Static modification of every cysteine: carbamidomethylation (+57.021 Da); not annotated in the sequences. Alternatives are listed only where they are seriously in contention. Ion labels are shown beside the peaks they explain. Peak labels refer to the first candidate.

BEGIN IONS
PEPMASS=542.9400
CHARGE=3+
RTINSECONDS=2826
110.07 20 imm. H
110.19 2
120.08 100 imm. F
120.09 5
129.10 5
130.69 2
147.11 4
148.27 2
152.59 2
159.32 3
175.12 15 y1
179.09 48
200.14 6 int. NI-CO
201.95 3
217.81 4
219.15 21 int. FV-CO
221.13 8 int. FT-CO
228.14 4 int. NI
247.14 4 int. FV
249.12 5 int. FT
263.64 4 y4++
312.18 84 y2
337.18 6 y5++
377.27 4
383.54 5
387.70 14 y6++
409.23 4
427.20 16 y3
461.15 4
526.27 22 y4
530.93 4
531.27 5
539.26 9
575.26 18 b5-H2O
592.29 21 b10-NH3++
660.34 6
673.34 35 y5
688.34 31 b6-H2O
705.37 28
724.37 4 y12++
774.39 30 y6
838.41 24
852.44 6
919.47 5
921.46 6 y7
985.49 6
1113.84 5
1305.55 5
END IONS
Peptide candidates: {"[+42.0106]-HNIEGIFTFVDHR": "99%"}
Chemical formula: C74H107N21O21 | Share of listed intensity explained: 70% | Bond coverage: 8 of 12 | Protein: Aryl hydrocarbon receptor nuclear translocator (ARNT, P27540) | Location: 367-379 | Taxon: Homo sapiens | Neutral mass: 1625.798 Da | Order not fixed by the main ion series: N2-I6

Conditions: The sample was obtained from Homo sapiens. Cleavage enzyme: trypsin. The data were collected using HCD fragmentation.